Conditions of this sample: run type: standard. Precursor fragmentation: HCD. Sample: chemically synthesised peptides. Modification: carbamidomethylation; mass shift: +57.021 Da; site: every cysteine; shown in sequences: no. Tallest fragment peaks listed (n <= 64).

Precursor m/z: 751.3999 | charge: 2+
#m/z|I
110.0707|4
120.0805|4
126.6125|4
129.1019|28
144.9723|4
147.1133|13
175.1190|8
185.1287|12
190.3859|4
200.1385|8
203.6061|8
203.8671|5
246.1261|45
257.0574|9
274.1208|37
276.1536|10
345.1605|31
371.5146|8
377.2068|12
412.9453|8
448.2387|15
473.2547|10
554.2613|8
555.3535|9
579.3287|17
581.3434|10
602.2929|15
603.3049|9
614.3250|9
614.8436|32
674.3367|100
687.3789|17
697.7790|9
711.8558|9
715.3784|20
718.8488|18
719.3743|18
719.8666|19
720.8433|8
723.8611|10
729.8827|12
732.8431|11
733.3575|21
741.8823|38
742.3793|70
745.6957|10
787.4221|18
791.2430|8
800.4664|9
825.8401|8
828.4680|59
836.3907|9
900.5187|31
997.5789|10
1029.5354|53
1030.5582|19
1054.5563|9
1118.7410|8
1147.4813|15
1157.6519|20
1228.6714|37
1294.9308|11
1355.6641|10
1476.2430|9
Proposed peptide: CIAKELIPEATEK - 99%
Mods: only the fixed ones
Molecular formula: C65H112N16O22S
Calculated monoisotopic mass: 1500.7858 Da
Explained intensity: 58%
Cleavages seen: 10 of 12
What each peak is:
147.1133  y1 +K
276.1536  y2 +E
377.2068  y3 +T
448.2387  y4 +A
674.3367  y6 +PE
787.4221  y7 +I
900.5187  y8 +L
1029.5354  y9 +E
1157.6519  y10 +K
579.3287  y10++
1228.6714  y11 +A
614.8436  y11++
274.1208  b2 +CI
345.1605  b3 +A
473.2547  b4 +K
602.2929  b5 +E
715.3784  b6 +L
828.4680  b7 +I
1054.5563  b9 +PE
1355.6641  b12 +ATE
129.1019  y1-H2O
246.1261  a2
800.4664  a7
185.1287  internal IA
200.1385  internal AK